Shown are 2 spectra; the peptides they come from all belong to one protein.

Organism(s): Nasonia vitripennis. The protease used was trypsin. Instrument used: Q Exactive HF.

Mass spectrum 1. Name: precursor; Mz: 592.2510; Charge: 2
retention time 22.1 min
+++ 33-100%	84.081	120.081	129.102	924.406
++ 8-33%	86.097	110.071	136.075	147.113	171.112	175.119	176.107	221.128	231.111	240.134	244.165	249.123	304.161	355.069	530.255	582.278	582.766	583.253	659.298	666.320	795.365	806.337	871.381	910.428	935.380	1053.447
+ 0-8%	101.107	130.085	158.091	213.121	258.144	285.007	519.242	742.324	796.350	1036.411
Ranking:
#1 FTEM(+15.99)EPEER, 0.99
What each peak is: y1 (175.119), y2 (304.161), y4 (530.255), y5 (659.298), y6 (806.337), y7 (935.380), b2 (249.123), y1-NH3 (158.091), y7-CH4SO (871.381), b2-H2O (231.111), a2 (221.128), immonium F (120.081)

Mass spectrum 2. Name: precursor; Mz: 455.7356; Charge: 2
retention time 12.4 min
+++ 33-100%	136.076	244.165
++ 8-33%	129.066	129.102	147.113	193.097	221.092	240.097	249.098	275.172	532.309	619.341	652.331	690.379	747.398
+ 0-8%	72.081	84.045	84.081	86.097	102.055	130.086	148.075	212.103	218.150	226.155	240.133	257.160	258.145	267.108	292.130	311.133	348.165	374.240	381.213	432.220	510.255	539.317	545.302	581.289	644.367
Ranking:
#1 YGASGTVQK, 0.99
What each peak is: y1 (147.113), y2 (275.172), y3 (374.240), y5 (532.309), y6 (619.341), y7 (690.379), y8 (747.398), b2 (221.092), b3 (292.130), y1-H2O (129.102), y1-NH3 (130.086), y2-H2O (257.160), y2-NH3 (258.145), a2 (193.097), int(GA) (129.066), immonium V (72.081), immonium Q-NH3 (84.045), immonium K-NH3 (84.081), immonium Y (136.076)

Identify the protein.
Innexin (inx, A0A7M7IWT8).

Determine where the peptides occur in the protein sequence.
FTEMEPEER (215-223), YGASGTVQK (242-250).

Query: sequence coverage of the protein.
18 of 358 residues, which is 5%.